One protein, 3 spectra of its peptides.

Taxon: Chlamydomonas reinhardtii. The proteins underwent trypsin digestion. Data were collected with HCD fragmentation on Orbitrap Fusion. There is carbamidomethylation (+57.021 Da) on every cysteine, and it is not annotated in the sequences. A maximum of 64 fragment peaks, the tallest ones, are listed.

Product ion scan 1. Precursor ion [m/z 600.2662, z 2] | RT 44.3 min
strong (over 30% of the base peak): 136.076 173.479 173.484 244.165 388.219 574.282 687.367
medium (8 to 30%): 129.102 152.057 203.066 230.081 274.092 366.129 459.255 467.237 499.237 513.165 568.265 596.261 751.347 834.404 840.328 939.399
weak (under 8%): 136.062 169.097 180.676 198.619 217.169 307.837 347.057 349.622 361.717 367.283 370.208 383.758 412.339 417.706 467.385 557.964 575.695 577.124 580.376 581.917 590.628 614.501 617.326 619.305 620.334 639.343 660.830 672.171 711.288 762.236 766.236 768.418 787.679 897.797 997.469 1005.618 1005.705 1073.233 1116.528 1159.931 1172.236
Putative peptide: SDYM(ox)LDAPSGK
Est. probability: 99%
Peak identities: {"y1-H2O": 129.10, "Imm-Y": 136.08, "b2": 203.07, "b3": 366.13, "y4-H2O": 370.21, "y4": 388.22, "y8++": 417.71, "y5": 459.26, "y9-CH4SO++": 467.24, "y9++": 499.24, "b4": 513.17, "parent-CH4SO++": 568.27, "y6": 574.28, "y7": 687.37, "y8": 834.40, "y9": 997.47}

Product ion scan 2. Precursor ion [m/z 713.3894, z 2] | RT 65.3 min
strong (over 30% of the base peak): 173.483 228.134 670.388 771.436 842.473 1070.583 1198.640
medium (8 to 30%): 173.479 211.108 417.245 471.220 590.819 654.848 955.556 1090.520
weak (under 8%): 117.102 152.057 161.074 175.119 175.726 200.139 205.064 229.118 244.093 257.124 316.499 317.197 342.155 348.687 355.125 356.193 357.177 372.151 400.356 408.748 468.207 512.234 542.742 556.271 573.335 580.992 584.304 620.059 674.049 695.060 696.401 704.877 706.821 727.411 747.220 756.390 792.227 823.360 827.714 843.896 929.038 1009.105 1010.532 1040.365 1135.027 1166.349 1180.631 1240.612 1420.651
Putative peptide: VQQDLATPGVLER
Est. probability: 99%
Peak identities: {"y1": 175.12, "a2": 200.14, "b2-NH3": 211.11, "b2": 228.13, "int(DL)": 229.12, "int(QD)": 244.09, "int(QQ)": 257.12, "b3": 356.19, "int(QDL)": 357.18, "int(QQD)": 372.15, "y3": 417.25, "b4": 471.22, "y5": 573.34, "b5": 584.30, "y11-H2O++": 590.82, "y12-H2O++": 654.85, "y6": 670.39, "parent-NH3++": 704.88, "b7": 756.39, "y7": 771.44, "y8": 842.47, "y9": 955.56, "y10": 1070.58, "y11-H2O": 1180.63, "y11": 1198.64}

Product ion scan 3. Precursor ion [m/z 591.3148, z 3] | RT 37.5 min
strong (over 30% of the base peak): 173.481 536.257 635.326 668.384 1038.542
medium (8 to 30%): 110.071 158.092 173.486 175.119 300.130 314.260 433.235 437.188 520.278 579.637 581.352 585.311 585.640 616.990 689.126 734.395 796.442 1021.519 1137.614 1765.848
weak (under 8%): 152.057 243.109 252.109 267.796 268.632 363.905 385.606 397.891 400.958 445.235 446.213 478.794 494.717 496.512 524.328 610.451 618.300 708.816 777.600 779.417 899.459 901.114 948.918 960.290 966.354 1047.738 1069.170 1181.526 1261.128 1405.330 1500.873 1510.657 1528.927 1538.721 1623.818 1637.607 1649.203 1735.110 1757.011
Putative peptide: HNNAVVVNQQSGHLVR
Est. probability: 99%
Peak identities: {"Imm-H": 110.07, "y1-NH3": 158.09, "y1": 175.12, "int(NQ)": 243.11, "b2": 252.11, "b5++": 268.63, "int(NNA)": 300.13, "b4": 437.19, "y4": 524.33, "b5": 536.26, "y5": 581.35, "parent-H2O+++": 585.31, "parent-NH3+++": 585.64, "b6-NH3": 618.30, "b6": 635.33, "y6": 668.38, "b7": 734.40, "y7-NH3": 779.42, "y7": 796.44, "y9-NH3": 1021.52, "y9": 1038.54, "y10": 1137.61}

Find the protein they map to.
Glutathione synthetase (CHLRE_17g708800v5, A0A2K3CPI0).

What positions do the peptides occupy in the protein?
SDYMLDAPSGK (137-147), VQQDLATPGVLER (321-333), HNNAVVVNQQSGHLVR (454-469).

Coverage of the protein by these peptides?
40 out of 494 residues (8%).